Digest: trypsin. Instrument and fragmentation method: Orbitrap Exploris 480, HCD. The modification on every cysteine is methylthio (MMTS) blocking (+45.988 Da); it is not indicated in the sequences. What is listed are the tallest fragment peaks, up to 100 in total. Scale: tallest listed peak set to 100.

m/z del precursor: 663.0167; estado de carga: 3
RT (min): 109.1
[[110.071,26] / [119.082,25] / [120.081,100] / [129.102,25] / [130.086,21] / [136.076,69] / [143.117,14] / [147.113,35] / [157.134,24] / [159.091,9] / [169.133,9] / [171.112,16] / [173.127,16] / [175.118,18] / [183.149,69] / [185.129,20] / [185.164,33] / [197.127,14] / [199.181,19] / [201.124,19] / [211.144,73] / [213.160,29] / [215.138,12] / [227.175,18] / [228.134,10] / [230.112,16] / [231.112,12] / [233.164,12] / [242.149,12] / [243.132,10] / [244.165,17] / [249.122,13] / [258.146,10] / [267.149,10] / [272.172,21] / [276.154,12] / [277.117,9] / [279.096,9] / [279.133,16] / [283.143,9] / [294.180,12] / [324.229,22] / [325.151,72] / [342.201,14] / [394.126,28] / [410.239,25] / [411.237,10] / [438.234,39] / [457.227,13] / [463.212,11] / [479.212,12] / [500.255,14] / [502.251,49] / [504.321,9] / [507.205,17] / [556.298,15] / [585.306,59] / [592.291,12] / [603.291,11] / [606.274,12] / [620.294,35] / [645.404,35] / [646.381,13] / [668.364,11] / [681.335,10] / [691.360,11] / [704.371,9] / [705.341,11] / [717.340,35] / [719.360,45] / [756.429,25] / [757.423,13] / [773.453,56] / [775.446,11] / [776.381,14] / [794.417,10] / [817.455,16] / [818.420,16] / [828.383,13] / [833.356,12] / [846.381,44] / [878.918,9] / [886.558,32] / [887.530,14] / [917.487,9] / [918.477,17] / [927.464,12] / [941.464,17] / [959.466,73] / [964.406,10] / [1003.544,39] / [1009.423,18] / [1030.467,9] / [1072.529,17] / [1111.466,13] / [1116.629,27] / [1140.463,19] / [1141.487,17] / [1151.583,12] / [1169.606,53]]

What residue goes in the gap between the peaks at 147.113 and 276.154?
The peaks are 129.041 apart, matching glutamate (E) with residue mass 129.043.

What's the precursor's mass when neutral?
1986.028 Da, found by subtracting 1.00728 from the m/z and multiplying the difference by 3.

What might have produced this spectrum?
* YDDILVVPIIENTPEEK [99%]

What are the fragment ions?
147.113 y1
276.154 y2
502.251 y4
603.291 y5
717.340 y6
846.381 y7
959.466 y8
1169.606 y10
585.306 y10++
279.096 b2
394.126 b3
507.205 b4
620.294 b5
719.360 b6
818.420 b7
129.102 y1-H2O
130.086 y1-NH3
258.146 y2-H2O
828.383 y7-H2O
941.464 y8-H2O
1151.583 y10-H2O
479.212 a4
691.360 a6
324.229 internal PII
342.201 internal DIL
457.227 internal DDIL
668.364 internal PIIENT
136.076 immonium Y

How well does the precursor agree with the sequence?
The error is +4.3 ppm, given a calculated m/z of 663.0139.

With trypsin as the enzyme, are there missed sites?
No missed sites.

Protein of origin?
Methylthioribulose-1-phosphate dehydratase (Apip, D3ZUI1), residues 154 to 170.

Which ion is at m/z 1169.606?
The annotation at m/z 1169.606 is y10, which stands for the last 10 residues (PIIENTPEEK), charge 1+.